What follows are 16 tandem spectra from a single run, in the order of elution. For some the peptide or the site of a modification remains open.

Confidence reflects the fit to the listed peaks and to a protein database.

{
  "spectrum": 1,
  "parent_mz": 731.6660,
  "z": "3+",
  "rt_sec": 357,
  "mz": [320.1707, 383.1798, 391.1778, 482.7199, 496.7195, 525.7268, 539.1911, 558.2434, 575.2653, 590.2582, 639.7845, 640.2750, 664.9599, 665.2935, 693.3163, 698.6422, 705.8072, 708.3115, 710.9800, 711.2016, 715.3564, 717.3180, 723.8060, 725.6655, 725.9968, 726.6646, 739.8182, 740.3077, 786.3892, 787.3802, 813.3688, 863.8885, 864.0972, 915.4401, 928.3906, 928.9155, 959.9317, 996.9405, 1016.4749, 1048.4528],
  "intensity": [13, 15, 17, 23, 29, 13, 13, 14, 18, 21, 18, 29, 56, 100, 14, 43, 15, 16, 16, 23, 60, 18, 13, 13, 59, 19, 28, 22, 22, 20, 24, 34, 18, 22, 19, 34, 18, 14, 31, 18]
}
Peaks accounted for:
320.1707 b3-H2O
391.1778 y3
496.7195 b9(2+)
639.7845 b12(2+)
664.9599 y18(3+)
665.2935 y18(3+) 13C
698.6422 y19(3+)
708.3115 b7-H2O
715.3564 y6
725.6655 precursor-H2O(3+)
725.9968 precursor-NH3(3+)
739.8182 b14(2+)
786.3892 y7
813.3688 y15(2+)
863.8885 y16(2+)
915.4401 y8
996.9405 y18(2+)
1016.4749 y9
First choice: VTHETSAHEGQTEAPNIDEK
Conf.: good

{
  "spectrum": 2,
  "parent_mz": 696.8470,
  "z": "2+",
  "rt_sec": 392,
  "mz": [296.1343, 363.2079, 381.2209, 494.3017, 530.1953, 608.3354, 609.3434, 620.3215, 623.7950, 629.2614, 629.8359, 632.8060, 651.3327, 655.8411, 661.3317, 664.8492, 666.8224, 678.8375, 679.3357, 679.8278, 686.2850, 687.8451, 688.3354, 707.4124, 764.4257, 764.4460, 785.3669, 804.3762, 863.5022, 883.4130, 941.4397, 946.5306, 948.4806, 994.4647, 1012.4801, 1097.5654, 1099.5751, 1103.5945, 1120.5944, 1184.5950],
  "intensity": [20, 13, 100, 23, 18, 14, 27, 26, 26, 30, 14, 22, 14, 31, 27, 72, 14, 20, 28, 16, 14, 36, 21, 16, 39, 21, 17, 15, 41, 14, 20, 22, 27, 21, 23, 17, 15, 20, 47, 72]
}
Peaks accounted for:
296.1343 b3
363.2079 y3-H2O
381.2209 y3
494.3017 y4
530.1953 b5
608.3354 y5
623.7950 b12(2+)
629.2614 b6
661.3317 y12(2+)
664.8492 precursor-CH4SO(2+)
686.2850 b7
687.8451 precursor-H2O(2+)
688.3354 precursor-NH3(2+)
707.4124 y6
764.4460 y7
785.3669 b8
863.5022 y8
946.5306 y9-CH4SO
948.4806 b10-CH4SO
994.4647 b10-H2O
1012.4801 b10
1097.5654 y10
1120.5944 y11-CH4SO
1184.5950 y11
First choice: AHSSM(ox)VGVNLPHK
Conf.: firm

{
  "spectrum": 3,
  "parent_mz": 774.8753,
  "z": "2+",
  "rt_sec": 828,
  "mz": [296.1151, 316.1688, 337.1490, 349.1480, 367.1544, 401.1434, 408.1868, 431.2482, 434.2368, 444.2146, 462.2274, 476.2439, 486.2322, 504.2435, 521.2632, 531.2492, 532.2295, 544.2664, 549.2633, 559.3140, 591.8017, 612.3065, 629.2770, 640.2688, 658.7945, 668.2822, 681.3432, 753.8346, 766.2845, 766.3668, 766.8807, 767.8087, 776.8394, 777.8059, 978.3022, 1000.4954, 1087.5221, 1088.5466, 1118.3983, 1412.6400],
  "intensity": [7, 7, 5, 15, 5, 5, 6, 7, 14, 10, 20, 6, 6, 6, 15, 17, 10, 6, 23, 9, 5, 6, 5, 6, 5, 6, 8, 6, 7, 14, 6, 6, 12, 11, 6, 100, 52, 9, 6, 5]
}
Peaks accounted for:
349.1480 b3
431.2482 y4
434.2368 a4
444.2146 b4-H2O
462.2274 b4
521.2632 a5
531.2492 b5-H2O
532.2295 b5-NH3
544.2664 y10(2+)
549.2633 b5
559.3140 y5
591.8017 y11-H2O(2+)
629.2770 b6-NH3
766.3668 precursor-NH3(2+)
1000.4954 y9
1087.5221 y10
First choice: FSNLSPESQQQGVK
Conf.: good

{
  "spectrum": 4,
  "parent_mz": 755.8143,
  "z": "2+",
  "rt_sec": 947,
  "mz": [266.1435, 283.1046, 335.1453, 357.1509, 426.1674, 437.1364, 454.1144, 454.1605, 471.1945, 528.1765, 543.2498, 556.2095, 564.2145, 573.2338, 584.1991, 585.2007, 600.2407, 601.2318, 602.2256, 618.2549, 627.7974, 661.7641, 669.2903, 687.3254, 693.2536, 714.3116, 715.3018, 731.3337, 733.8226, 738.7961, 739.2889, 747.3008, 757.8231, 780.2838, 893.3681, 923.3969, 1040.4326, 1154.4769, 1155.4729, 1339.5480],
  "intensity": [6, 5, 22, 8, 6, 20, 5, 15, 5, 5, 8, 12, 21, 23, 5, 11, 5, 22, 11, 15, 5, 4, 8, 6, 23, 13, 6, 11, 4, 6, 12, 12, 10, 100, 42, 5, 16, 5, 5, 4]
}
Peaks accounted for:
335.1453 y2
357.1509 b4
454.1605 b5-NH3
471.1945 b5
564.2145 y4
600.2407 b6-H2O
601.2318 b6-NH3
618.2549 b6
661.7641 y11-NH3(2+)
693.2536 y5
714.3116 b7-NH3
731.3337 b7
747.3008 precursor-NH3(2+)
780.2838 y6
893.3681 y7
1040.4326 y8
1154.4769 y9
1155.4729 y9 13C
1339.5480 y11
First choice: GNANNFLSENDC(cam)R
Conf.: firm

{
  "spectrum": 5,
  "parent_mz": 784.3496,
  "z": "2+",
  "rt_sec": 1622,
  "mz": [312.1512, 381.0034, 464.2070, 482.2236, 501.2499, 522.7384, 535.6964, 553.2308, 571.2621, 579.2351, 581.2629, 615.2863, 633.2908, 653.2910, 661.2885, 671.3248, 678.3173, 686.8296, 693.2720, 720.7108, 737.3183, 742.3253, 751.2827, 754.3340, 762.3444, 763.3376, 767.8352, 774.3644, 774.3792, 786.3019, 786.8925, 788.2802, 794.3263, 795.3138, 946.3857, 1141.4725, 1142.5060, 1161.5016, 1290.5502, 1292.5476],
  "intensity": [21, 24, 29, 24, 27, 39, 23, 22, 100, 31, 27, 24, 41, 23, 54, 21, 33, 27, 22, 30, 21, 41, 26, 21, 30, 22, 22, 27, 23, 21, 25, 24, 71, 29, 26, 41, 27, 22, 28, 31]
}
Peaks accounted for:
312.1512 a3
464.2070 y4
522.7384 y9(2+)
571.2621 y10(2+)
579.2351 y5
581.2629 b11(2+)
633.2908 a6
661.2885 b6
671.3248 y12(2+)
678.3173 internal-PHITND
693.2720 y6
774.3792 b7
794.3263 y7
1161.5016 b11
1290.5502 b12
First choice: (pyro)-QDISPHITNDGEMK
Conf.: firm

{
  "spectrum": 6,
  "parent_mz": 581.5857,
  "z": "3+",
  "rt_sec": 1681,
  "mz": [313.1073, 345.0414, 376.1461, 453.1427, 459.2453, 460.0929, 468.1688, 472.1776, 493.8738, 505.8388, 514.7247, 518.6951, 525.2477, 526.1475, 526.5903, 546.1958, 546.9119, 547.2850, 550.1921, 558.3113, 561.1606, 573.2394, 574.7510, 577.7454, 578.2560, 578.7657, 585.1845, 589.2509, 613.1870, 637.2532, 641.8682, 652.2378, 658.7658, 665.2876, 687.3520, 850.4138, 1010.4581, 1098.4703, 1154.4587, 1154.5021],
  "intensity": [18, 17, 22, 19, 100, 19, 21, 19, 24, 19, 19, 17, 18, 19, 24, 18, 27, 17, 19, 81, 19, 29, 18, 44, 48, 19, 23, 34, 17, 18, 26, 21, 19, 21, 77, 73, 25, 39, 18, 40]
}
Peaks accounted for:
376.1461 b3
453.1427 internal-C(cam)YE
459.2453 y3
472.1776 b4-H2O
558.3113 y4
577.7454 y9(2+)
589.2509 b5
687.3520 y5
850.4138 y6
1010.4581 y7
1154.5021 y9
First choice: LDM(ox)NVGSC(cam)YEVHFR
Conf.: good

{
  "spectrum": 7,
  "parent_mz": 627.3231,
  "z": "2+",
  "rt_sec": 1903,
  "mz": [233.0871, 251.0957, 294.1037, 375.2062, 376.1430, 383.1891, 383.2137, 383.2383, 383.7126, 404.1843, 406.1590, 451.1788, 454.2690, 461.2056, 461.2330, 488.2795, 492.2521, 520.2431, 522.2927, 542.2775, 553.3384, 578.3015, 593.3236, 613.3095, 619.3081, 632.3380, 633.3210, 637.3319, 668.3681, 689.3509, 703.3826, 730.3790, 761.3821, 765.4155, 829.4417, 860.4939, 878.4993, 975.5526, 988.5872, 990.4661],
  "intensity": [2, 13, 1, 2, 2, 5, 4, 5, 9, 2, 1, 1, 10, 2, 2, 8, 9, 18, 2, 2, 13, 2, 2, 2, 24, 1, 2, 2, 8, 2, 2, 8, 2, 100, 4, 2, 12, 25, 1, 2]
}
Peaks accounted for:
251.0957 a2
376.1430 b3
383.1891 internal-PDVA
383.2137 y7(2+)
383.2383 y3
454.2690 y4
488.2795 y9(2+)
520.2431 internal-PDVAH
553.3384 y5
593.3236 internal-PLPDVA
668.3681 y6
765.4155 y7
860.4939 y8-H2O
878.4993 y8
975.5526 y9
990.4661 b9-H2O
First choice: DYPLPDVAHVK
Conf.: firm

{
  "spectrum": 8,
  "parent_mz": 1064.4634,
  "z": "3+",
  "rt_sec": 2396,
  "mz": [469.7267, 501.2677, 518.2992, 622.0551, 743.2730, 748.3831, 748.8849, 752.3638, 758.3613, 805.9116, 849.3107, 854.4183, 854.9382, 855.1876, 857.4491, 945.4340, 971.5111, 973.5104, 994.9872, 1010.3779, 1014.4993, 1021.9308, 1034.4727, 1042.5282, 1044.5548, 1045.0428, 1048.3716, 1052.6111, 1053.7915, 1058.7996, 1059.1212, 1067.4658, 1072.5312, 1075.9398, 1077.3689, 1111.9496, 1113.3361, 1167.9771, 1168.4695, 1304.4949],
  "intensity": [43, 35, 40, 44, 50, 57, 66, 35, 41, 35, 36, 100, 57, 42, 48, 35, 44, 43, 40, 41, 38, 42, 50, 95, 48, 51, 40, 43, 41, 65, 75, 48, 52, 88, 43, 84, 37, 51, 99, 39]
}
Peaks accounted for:
501.2677 y5-NH3
518.2992 y5
743.2730 b13(2+)
748.3831 y14(2+)
748.8849 y14(2+) 13C
971.5111 y9
1010.3779 b18-NH3(2+)
1058.7996 precursor-NH3(3+)
1167.9771 b21(2+)
1168.4695 b21(2+) 13C
First choice: ENDPMDSHQSQESPNPENIANPLEGNVTK
Conf.: tentative

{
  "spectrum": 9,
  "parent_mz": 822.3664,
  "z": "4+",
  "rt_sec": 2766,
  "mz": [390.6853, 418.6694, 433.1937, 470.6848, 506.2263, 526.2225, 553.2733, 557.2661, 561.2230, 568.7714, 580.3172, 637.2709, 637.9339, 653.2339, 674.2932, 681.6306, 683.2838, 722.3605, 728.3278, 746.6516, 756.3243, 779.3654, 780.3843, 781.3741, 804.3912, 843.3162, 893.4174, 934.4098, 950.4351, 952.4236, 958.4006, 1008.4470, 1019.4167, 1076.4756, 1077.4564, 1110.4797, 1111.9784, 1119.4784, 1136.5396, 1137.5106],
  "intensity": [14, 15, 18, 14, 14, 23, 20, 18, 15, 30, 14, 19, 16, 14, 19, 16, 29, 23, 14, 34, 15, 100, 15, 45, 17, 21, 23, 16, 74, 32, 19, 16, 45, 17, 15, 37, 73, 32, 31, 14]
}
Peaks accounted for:
553.2733 y5
568.7714 y11(2+)
683.2838 b6
746.6516 b19(3+)
779.3654 y7
843.3162 b7
893.4174 y8
950.4351 y9
1019.4167 b17(2+)
1110.4797 b19-H2O(2+)
1119.4784 b19(2+)
1136.5396 y11
First choice: LHC(cam)NSAC(cam)LTNTIHC(cam)PEELSVGNPEGAFMK
Conf.: good

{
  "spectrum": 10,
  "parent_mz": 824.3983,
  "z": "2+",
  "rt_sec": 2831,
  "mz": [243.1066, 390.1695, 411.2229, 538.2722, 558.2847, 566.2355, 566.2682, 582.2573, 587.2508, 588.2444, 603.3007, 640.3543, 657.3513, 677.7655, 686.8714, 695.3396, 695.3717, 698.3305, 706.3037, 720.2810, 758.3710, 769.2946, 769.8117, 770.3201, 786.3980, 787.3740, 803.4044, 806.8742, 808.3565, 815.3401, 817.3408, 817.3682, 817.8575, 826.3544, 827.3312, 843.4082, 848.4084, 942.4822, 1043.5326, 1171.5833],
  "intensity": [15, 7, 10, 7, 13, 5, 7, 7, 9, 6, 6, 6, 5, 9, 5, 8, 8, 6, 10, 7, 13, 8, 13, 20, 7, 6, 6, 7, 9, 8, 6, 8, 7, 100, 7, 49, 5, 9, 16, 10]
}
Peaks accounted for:
243.1066 b2
390.1695 b3
411.2229 y3
558.2847 y4
587.2508 b5-H2O
588.2444 b5-NH3
657.3513 y5
706.3037 b6
758.3710 y13-H2O(2+)
786.3980 y6
787.3740 b7-H2O
843.4082 y7
942.4822 y8
1043.5326 y9
1171.5833 y10
First choice: NQFSQTVGEVFYTK
Conf.: firm

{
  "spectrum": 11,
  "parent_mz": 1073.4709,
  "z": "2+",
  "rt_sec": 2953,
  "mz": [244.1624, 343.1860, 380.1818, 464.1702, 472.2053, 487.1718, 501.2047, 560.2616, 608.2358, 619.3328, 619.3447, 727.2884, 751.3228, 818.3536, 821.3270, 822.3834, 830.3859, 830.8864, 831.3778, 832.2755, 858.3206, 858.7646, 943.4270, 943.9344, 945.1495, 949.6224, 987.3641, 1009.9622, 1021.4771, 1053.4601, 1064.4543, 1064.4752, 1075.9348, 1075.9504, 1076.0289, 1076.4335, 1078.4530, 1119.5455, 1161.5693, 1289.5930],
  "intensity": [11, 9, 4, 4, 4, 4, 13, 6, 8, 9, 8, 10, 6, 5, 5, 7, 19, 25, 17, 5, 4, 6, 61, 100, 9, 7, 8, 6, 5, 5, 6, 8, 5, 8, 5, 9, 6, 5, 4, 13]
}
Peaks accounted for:
244.1624 y2
619.3447 y5
830.3859 y15(2+)
830.8864 y15(2+) 13C
943.4270 y17(2+)
943.9344 y17(2+) 13C
1064.4752 precursor-H2O(2+)
First choice: EMPEPTGDEPEDTVFEVPK
Conf.: tentative

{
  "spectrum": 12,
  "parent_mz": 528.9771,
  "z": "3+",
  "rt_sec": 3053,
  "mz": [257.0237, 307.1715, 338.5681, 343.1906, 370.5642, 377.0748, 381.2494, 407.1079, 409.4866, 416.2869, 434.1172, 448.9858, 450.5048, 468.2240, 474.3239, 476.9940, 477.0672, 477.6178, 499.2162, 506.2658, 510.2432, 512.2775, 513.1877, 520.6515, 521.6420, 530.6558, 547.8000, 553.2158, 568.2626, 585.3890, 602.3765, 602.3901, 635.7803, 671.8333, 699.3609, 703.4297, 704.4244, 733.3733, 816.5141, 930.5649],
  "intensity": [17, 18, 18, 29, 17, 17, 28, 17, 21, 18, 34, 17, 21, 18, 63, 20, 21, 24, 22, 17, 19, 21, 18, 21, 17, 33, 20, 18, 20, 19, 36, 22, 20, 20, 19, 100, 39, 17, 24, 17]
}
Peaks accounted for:
381.2494 b4-H2O
474.3239 y4
602.3901 y5
703.4297 y6
816.5141 y7
930.5649 y8
First choice: LATIQQNLTQLTLK
Conf.: good

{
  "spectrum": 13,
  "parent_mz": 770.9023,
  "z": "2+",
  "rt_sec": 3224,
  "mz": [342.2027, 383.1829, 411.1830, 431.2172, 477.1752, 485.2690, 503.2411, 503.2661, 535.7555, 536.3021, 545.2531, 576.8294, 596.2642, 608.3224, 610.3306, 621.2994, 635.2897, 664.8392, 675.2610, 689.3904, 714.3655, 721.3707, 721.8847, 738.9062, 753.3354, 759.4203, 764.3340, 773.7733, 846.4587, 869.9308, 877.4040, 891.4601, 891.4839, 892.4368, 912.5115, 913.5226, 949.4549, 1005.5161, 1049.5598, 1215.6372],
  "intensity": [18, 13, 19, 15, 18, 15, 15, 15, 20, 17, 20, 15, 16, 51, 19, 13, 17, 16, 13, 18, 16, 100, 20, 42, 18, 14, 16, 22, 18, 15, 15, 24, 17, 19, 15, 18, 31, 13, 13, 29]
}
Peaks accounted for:
503.2661 y8(2+)
536.3021 b5
608.3224 y10(2+)
721.3707 y12(2+)
738.9062 precursor-CH4SO(2+)
891.4601 y7
891.4839 b8
1005.5161 y8
1215.6372 y10
First choice: VPEPINLQWVM(ox)AK
Conf.: good

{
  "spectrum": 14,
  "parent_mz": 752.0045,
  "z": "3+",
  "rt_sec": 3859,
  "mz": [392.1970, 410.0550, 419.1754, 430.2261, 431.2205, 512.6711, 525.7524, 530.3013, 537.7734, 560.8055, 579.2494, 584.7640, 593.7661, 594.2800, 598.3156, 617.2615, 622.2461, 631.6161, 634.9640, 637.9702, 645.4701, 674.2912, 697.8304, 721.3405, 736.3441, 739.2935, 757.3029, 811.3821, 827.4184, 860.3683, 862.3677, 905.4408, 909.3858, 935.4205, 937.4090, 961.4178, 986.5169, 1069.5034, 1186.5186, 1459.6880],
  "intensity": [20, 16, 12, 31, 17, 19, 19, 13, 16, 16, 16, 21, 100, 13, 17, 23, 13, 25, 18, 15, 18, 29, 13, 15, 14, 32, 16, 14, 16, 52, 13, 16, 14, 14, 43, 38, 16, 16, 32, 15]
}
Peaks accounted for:
430.2261 y4
584.7640 y10-H2O(2+)
593.7661 y10(2+)
617.2615 b5-NH3
674.2912 y6
757.3029 internal-PQTWED
860.3683 y7
937.4090 b8-H2O
961.4178 y8
1186.5186 y10
First choice: GYIWNYGTLPQTWEDPGEK
Conf.: good

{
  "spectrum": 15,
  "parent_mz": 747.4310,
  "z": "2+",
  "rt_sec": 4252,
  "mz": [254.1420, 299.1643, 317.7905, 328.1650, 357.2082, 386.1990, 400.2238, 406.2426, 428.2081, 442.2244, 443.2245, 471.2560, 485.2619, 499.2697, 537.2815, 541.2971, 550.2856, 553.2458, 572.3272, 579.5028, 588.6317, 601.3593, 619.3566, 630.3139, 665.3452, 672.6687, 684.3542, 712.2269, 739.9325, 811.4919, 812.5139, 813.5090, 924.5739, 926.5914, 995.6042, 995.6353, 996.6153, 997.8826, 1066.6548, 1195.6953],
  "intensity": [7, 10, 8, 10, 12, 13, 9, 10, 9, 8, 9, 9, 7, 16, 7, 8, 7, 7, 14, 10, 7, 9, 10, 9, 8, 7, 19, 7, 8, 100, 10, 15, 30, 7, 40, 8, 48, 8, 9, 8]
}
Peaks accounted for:
299.1643 b3
428.2081 b4
442.2244 internal-QLEA
471.2560 y4-NH3
553.2458 b6-NH3
601.3593 y5
665.3452 b7-H2O
811.4919 y7
924.5739 y8
995.6042 y9
996.6153 y9 13C
1066.6548 y10
1195.6953 y11
First choice: GQLEAALPLLALER
Conf.: good

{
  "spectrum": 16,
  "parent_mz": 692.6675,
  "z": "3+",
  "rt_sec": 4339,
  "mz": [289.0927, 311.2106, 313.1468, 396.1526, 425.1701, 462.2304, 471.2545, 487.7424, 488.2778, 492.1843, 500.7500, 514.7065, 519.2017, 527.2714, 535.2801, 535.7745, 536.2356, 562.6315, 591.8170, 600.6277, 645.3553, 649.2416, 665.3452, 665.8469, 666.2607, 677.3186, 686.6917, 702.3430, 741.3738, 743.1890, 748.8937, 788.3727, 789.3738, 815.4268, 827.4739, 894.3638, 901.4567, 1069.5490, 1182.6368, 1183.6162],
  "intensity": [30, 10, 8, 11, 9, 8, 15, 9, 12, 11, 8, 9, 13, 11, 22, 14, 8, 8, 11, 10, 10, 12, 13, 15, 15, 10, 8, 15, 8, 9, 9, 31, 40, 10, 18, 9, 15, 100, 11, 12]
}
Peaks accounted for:
462.2304 internal-LSFN
519.2017 internal-MC(cam)QV
535.2801 y9(2+)
591.8170 y10(2+)
665.3452 y11(2+)
665.8469 y11(2+) 13C
788.3727 y6
894.3638 b7
901.4567 y7
1069.5490 y9
1182.6368 y10
First choice: DIMC(cam)QVFLPALSFNQHR
Conf.: good

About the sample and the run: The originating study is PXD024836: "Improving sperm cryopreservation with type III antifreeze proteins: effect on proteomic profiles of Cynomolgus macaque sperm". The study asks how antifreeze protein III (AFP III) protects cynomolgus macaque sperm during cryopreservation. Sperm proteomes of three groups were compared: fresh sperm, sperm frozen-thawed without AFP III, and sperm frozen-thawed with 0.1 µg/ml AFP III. Recorded for this sample: organism: Macaca fascicularis; material: sperm. The digestion used trypsin. Which instrument? timsTOF Pro.